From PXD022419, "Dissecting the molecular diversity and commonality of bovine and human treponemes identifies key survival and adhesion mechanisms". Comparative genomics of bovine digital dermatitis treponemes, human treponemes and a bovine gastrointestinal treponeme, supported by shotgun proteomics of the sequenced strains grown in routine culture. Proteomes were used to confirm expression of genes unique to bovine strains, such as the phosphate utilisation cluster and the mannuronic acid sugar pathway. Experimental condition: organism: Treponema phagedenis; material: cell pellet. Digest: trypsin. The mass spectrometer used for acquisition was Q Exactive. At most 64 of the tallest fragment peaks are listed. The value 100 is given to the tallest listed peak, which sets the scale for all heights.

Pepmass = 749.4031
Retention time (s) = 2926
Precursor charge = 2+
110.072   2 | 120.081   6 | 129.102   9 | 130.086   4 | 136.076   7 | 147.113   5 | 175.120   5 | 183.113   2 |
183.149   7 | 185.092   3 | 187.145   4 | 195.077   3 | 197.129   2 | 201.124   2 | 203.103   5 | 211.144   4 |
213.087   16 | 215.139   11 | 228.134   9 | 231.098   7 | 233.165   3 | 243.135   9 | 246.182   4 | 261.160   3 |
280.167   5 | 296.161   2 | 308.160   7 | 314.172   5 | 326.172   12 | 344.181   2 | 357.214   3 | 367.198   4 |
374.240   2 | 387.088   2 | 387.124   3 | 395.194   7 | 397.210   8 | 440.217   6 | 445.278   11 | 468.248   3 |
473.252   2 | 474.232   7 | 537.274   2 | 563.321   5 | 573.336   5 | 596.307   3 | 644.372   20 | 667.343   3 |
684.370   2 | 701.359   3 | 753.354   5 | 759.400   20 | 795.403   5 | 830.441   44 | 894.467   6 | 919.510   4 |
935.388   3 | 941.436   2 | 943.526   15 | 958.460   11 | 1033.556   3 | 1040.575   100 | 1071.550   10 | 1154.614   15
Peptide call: ETLNPLAN[Deamidated]AQAQVK
How sure: almost certain
Chemical formula: C64H108N18O23
Cleavages seen: 12 of 13
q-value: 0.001
Measured neutral mass: 1496.792 Da
Stretches of unproven order: E1-T2
Peaks accounted for:
147.113 → y1
246.182 → y2
374.240 → y3
445.278 → y4
573.336 → y5
644.372 → y6
759.400 → y7
830.441 → y8
943.526 → y9
1040.575 → y10
1154.614 → y11
231.098 → b2
344.181 → b3
129.102 → y1-H2O
130.086 → y1-NH3
357.214 → y3-NH3
213.087 → b2-H2O
326.172 → b3-H2O
440.217 → b4-H2O
537.274 → b5-H2O
203.103 → a2
183.149 → int(PL-CO)
187.145 → int(TL-CO)
197.129 → int(TL-H2O)
211.144 → int(PL)
215.139 → int(TL)
228.134 → int(LN)
397.210 → int(PLAN[Deamidated])
468.248 → int(PLAN[Deamidated]A)
596.307 → int(PLAN[Deamidated]AQ)